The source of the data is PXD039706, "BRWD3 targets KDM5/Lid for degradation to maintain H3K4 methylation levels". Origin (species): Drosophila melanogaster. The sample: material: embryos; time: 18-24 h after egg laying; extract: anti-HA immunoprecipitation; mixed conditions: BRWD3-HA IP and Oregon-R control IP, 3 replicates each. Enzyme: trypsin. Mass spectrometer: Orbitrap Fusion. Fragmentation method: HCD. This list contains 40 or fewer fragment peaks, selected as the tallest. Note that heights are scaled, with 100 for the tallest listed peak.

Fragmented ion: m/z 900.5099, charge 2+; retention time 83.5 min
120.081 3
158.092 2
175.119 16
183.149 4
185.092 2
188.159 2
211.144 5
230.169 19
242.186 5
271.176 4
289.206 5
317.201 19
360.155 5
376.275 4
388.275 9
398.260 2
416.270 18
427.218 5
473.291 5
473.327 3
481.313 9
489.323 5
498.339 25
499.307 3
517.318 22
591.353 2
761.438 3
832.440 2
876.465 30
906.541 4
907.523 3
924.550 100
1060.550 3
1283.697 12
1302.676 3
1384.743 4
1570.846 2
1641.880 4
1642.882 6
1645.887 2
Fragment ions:
- 175.12: y1
- 498.34: y4
- 924.55: y8
- 1283.70: y11
- 1384.74: y12
- 317.20: b1
- 416.27: b2
- 517.32: b3
- 761.44: b5
- 876.47: b6
- 1060.55: b8
- 1302.68: b10
- 158.09: y1-NH3
- 271.18: y2-NH3
- 481.31: y4-NH3
- 906.54: y8-H2O
- 907.52: y8-NH3
- 398.26: b2-H2O
- 499.31: b3-H2O
- 289.21: a1
- 388.28: a2
- 489.32: a3
- 183.15: internal-PL-CO
- 185.09: internal-PS
- 211.14: internal-PL
- 360.16: internal-PFD
- 427.22: internal-PSLE
- 120.08: immonium F
- 230.17: intact tag
Rank 1: (tmt)-SVTPFDPSLEPLLR
Certainty: 99%
Calculated monoisotopic mass: 1799.0032 Da | Precursor error: +1.1 ppm | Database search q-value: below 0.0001 | From protein: Ribonucleoside-diphosphate reductase subunit M2 (RnrS, P48592) | Residues: 65-78 | Taxon: Drosophila melanogaster | Precursor neutral mass: 1799.005 Da